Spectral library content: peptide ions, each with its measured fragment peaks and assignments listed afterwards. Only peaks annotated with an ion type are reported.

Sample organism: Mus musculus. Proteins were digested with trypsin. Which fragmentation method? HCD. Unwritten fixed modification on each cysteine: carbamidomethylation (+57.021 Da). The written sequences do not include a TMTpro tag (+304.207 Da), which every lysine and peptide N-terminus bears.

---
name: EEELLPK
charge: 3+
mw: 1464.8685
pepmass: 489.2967
MZ: [274.690, 305.215, 331.233, 434.258, 451.320, 548.372, 563.300, 661.458, 664.348, 674.333, 692.341, 777.432, 787.417, 805.424, 890.517, 918.511]
int: [0.56, 0.03, 0.01, 0.06, 0.27, 1.00, 0.10, 0.02, 0.06, 0.01, 0.88, 0.11, 0.01, 0.91, 0.03, 0.16]
annotation: ["y2 2+", "tag ion", "y3 2+", "b1", "y1", "y2", "b2", "y3", "a3", "b3-H2O", "b3", "a4", "b4-H2O", "b4", "a5", "b5"]
How sure: 0.99

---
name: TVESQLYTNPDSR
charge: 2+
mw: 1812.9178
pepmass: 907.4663
MZ: [136.076, 158.092, 175.119, 262.151, 305.214, 406.262, 457.204, 474.231, 505.331, 588.274, 634.374, 689.321, 721.406, 849.462, 962.549, 1180.559]
int: [0.04, 0.05, 0.26, 1.00, 0.05, 0.19, 0.08, 0.09, 0.09, 0.04, 0.14, 0.05, 0.05, 0.11, 0.10, 0.04]
annotation: ["Imm-Y", "y1-NH3", "y1", "y2", "tag ion", "b1", "y4-NH3", "y4", "b2", "y5", "b3", "y6", "b4", "b5", "b6", "y10"]
How sure: 0.99

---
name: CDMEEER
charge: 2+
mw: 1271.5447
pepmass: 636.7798
MZ: [158.092, 175.119, 286.151, 287.135, 304.161, 305.215, 433.204, 465.246, 562.246, 580.272, 627.773, 693.286, 711.311, 791.288, 808.315, 812.361, 840.356, 941.403, 951.390, 969.396, 1070.445, 1098.440]
int: [0.19, 0.91, 0.05, 0.14, 0.86, 0.05, 0.23, 0.09, 0.06, 0.64, 0.11, 1.00, 0.20, 0.06, 0.07, 0.08, 0.46, 0.09, 0.05, 0.69, 0.05, 0.31]
annotation: ["y1-NH3", "y1", "y2-H2O", "y2-NH3", "y2", "tag ion", "y3", "b1", "y4", "b2", "precursor-H2O 2+", "y5", "b3", "y6-NH3", "y6", "a4", "b4", "a5", "b5-H2O", "b5", "a6", "b6"]
How sure: 0.99

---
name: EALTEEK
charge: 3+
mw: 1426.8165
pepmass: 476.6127
MZ: [197.128, 203.102, 213.087, 215.139, 226.163, 231.097, 241.082, 259.092, 281.679, 305.214, 346.201, 360.140, 396.725, 406.262, 434.257, 451.319, 470.609, 487.283, 505.294, 562.352, 580.362, 590.383, 618.377, 691.392, 701.415, 709.405, 719.425, 792.441, 810.452, 820.479, 830.457, 848.468]
int: [0.03, 0.18, 0.12, 0.01, 0.06, 0.19, 0.10, 0.04, 0.13, 0.09, 0.03, 0.02, 0.03, 0.02, 0.29, 0.89, 0.04, 0.02, 1.00, 0.16, 0.75, 0.11, 0.84, 0.12, 0.40, 0.31, 0.26, 0.03, 0.12, 0.02, 0.04, 0.15]
annotation: ["LT-H2O internal", "TE-CO internal", "TE-H2O internal", "LT internal", "y1 2+", "TE internal", "EE-H2O internal", "EE internal", "y2-H2O 2+", "tag ion", "y3-H2O 2+", "TEE internal", "y4-H2O 2+", "a1", "b1", "y1", "precursor-H2O 3+", "b2-H2O", "b2", "y2-H2O", "y2", "a3", "b3", "y3-H2O", "b4-H2O", "y3", "b4", "y4-H2O", "y4", "a5", "b5-H2O", "b5"]
How sure: 0.99

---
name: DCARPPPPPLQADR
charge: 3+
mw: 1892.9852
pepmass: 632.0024
MZ: [158.092, 175.119, 195.113, 273.120, 344.156, 388.176, 398.720, 404.209, 420.241, 444.222, 447.246, 452.735, 492.749, 495.772, 544.299, 549.788, 580.272, 598.314, 622.315, 623.314, 625.998, 651.309, 699.378, 703.383, 737.883, 767.412, 779.407, 790.383, 796.431, 802.928, 807.410, 860.443, 876.458, 893.484, 990.536, 1070.564, 1087.589]
int: [0.07, 0.76, 0.03, 0.04, 0.04, 0.05, 0.05, 0.75, 0.19, 0.11, 0.12, 0.08, 0.03, 0.12, 0.21, 0.05, 0.07, 0.05, 0.03, 0.03, 0.06, 0.07, 0.06, 0.18, 0.61, 0.14, 0.05, 0.17, 0.17, 0.04, 0.13, 0.55, 0.03, 0.25, 0.16, 0.03, 1.00]
annotation: ["y1-NH3", "y1", "PP internal", "y2-NH3", "y3-NH3", "CAR internal", "y7 2+", "b4 2+", "b1", "b5-NH3 2+", "y8 2+", "b5 2+", "b6-NH3 2+", "y9 2+", "y10 2+", "b7 2+", "b2", "b8 2+", "PPLQAD internal", "a3", "precursor-H2O 3+", "b3", "y6", "b10 2+", "y13 2+", "b11 2+", "y7-NH3", "b4-NH3", "y7", "b12 2+", "b4", "b13 2+", "y8-NH3", "y8", "y9", "y10-NH3", "y10"]
How sure: 0.99

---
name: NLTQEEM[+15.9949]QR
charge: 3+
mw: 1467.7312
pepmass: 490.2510
MZ: [158.092, 175.119, 212.103, 230.113, 240.098, 258.109, 286.151, 303.177, 305.214, 386.214, 391.262, 409.676, 419.257, 450.213, 504.346, 515.257, 532.341, 561.244, 579.255, 605.394, 615.378, 633.388, 644.299, 690.286, 708.297, 761.447, 772.357, 818.345, 819.329, 836.356, 873.404, 937.404]
int: [0.02, 0.11, 0.05, 0.05, 0.02, 0.03, 0.05, 0.08, 0.04, 0.07, 0.05, 0.08, 1.00, 0.10, 0.16, 0.17, 0.74, 0.03, 0.19, 0.03, 0.21, 0.19, 0.32, 0.05, 0.40, 0.06, 0.34, 0.06, 0.14, 0.36, 0.04, 0.03]
annotation: ["y1-NH3", "y1", "TQ-H2O internal", "TQ internal", "QE-H2O internal", "QE internal", "y2-NH3", "y2", "tag ion", "y3-CH4SO", "a1", "y6-H2O 2+", "b1", "y3", "a2", "y4-CH4SO", "b2", "y4-H2O", "y4", "a3", "b3-H2O", "b3", "y5-CH4SO", "y5-H2O", "y5", "b4", "y6-CH4SO", "y6-H2O", "y6-NH3", "y6", "y7-CH4SO", "y7"]
How sure: 0.99